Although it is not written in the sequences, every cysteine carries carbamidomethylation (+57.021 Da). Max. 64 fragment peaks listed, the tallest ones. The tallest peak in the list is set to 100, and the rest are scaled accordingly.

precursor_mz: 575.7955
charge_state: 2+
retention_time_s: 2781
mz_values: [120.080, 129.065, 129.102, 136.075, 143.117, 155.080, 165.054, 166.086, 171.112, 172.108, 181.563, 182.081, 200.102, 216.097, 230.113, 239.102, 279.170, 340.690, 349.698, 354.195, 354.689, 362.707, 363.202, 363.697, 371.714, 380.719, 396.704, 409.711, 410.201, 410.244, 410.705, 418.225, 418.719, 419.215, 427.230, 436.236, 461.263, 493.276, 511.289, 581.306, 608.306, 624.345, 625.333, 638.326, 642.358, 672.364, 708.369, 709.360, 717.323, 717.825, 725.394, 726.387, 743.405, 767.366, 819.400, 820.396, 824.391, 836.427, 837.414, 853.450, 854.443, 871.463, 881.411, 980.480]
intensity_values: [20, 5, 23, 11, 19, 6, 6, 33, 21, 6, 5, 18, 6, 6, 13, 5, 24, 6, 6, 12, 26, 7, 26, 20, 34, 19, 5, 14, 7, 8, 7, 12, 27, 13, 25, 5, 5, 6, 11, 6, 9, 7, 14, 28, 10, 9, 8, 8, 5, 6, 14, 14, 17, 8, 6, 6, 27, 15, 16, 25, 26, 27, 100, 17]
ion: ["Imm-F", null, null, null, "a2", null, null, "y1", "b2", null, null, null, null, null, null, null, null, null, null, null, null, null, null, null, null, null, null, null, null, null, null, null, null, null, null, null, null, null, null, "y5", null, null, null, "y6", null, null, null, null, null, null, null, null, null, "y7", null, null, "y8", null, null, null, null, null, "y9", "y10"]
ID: GLVGGEGGRTTF
How sure: confident, 99%
Elemental formula: C49H79N15O17 | Monoisotopic mass: 1149.5778 Da | Precursor error: -1.2 ppm | Intensity explained: 29% | Protein's organism: Homo sapiens | Precursor neutral mass: 1149.576 Da

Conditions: The origin of the sample is Homo sapiens. The enzyme used for digestion was chymotrypsin. Instrument: Orbitrap Eclipse (fragmentation by HCD).